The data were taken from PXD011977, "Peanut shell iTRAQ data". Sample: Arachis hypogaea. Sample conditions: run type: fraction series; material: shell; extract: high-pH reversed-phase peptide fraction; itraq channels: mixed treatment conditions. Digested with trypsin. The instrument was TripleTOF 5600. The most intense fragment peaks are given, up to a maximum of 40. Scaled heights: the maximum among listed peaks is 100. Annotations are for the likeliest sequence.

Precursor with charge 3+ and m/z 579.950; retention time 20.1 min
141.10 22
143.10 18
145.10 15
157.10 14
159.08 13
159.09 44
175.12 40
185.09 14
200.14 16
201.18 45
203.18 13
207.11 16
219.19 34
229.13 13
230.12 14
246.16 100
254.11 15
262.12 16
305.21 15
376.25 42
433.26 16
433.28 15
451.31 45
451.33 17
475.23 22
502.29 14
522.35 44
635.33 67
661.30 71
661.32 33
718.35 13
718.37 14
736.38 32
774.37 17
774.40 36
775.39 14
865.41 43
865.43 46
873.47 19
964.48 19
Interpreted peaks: {"y1": 175.12, "y2": 246.16, "y4": 475.23, "y5": 661.30, "y6": 774.40, "y7": 873.47, "b1": 376.25, "b2": 433.28, "b4": 635.33, "b5": 736.38, "b6": 865.43, "b7": 964.48, "y2-NH3": 229.13, "b3-H2O": 502.29, "b5-H2O": 718.37, "imm. W": 159.09}
Suggested sequence: [+304.2054]-AGSDTEVLWNDAR
Confidence: high
Share of listed intensity explained: 53%
Bond coverage: 10 of 12
Neutral mass: 1736.828 Da
Residues whose order the peaks leave open: S3-D4, N10-D11